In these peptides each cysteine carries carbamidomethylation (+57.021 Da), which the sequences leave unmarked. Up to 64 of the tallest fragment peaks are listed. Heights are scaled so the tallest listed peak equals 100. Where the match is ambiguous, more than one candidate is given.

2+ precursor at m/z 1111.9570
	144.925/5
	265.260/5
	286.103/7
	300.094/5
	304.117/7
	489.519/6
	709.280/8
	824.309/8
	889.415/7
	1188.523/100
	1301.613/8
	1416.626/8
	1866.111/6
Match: SSEMGDAEDIPSDFFDDFAK
Estimated probability: 90%
Mods: none | Molecular formula: C96H135N21O38S | Monoisotopic mass: 2221.8998 Da | Matched intensity: 76% | Bonds covered: 5 of 19 | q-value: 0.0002 | Protein's organism: Trichoplusia ni | Precursor neutral mass: 2221.899 Da | Stretches of unproven order: S1-E3, M4-E8, P11-D13, F14-K20
Annotated peaks:
	144.925/5 = ?
	265.260/5 = ?
	286.103/7 = b_3-H2O
	300.094/5 = ?
	304.117/7 = b_3
	489.519/6 = ?
	709.280/8 = ?
	824.309/8 = ?
	889.415/7 = y_7
	1188.523/100 = y_10
	1301.613/8 = y_11
	1416.626/8 = y_12
	1866.111/6 = ?

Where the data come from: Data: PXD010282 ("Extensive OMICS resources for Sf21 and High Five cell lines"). The study covers Spodoptera frugiperda and Trichoplusia ni. Sample details: strain: High Five; material: cells; extract: tryptic peptides, high pH reversed-phase prefractionated; method: MaxQuant Andromeda peak list, HCD FTMS. The protease used was trypsin. Charge deconvolution was applied to those fragments whose charge was readable.